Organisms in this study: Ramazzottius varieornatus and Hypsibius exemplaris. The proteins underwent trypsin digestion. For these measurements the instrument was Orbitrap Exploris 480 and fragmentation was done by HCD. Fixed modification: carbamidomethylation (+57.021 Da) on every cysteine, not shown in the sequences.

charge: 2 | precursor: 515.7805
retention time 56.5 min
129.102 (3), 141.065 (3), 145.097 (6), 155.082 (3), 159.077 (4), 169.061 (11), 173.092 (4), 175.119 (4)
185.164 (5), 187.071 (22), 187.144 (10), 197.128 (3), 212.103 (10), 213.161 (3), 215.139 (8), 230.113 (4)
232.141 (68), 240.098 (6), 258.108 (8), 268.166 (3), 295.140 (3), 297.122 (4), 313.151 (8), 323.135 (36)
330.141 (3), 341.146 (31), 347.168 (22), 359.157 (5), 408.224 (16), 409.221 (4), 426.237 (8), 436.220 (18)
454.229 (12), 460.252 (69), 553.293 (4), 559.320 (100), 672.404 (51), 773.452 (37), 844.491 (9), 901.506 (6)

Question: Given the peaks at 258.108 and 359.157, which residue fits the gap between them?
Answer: The spacing comes out at 101.049. That corresponds to threonine (T), residue mass 101.048.

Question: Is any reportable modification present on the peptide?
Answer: None to report.

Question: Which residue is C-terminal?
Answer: Arginine, i.e. R.

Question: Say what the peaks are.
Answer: {"175.119": "y1", "232.141": "y2", "347.168": "y3", "460.252": "y4", "559.320": "y5", "672.404": "y6", "773.452": "y7", "844.491": "y8", "901.506": "y9", "187.071": "b2", "258.108": "b3", "359.157": "b4", "330.141": "y3-NH3", "169.061": "b2-H2O", "240.098": "b3-H2O", "341.146": "b4-H2O", "454.229": "b5-H2O", "553.293": "b6-H2O", "159.077": "a2", "230.113": "a3", "145.097": "int. AT-CO", "155.082": "int. AT-H2O", "173.092": "int. AT", "185.164": "int. LV-CO", "187.144": "int. TL-CO", "197.128": "int. TL-H2O", "213.161": "int. LV", "215.139": "int. TL"}

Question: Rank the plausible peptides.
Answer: EGATLVLDGR (99%)

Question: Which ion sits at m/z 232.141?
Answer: The m/z 232.141 peak is y2, meaning the last 2 residues (GR), charge 1+.

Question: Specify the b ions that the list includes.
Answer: b2, b3 and b4.

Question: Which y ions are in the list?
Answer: y1, y2, y3, y4, y5, y6, y7, y8 and y9.